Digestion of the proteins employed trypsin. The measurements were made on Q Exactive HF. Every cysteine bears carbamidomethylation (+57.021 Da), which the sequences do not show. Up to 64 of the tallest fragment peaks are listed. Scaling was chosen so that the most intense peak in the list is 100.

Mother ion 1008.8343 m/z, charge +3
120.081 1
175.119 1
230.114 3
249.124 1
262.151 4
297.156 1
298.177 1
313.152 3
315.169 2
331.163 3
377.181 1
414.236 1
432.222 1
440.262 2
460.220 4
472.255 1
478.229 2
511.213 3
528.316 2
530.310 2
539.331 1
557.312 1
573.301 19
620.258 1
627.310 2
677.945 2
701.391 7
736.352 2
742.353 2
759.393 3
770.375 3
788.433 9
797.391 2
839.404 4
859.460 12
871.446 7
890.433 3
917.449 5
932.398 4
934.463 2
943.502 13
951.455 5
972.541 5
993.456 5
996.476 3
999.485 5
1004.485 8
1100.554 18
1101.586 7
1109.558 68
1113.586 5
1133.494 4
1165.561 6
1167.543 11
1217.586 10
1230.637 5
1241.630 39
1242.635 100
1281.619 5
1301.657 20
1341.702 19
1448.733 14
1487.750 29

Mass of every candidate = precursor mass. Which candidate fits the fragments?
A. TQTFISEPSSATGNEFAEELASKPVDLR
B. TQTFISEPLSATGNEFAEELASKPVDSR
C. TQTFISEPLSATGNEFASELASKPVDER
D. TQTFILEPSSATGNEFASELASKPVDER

Select B (TQTFISEPLSATGNEFAEELASKPVDSR). Number of matched b and y ions: 6 for A, 18 for B, 10 for C and 9 for D.

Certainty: 99%
Peak assignments:
175.119  y1
262.151  y2
377.181  y3
573.301  y5
701.391  y6
788.433  y7
859.460  y8
972.541  y9
1101.586  y10
1230.637  y11
1301.657  y12
1448.733  y13
1004.485  y19 2+
1109.558  y21 2+
1217.586  y23 2+
230.114  b2
331.163  b3
478.229  b4
1100.554  y21-H2O 2+
1165.561  y22-NH3 2+
313.152  b3-H2O
460.220  b4-H2O
249.124  internal-TF
298.177  internal-PLS
120.081  Imm-F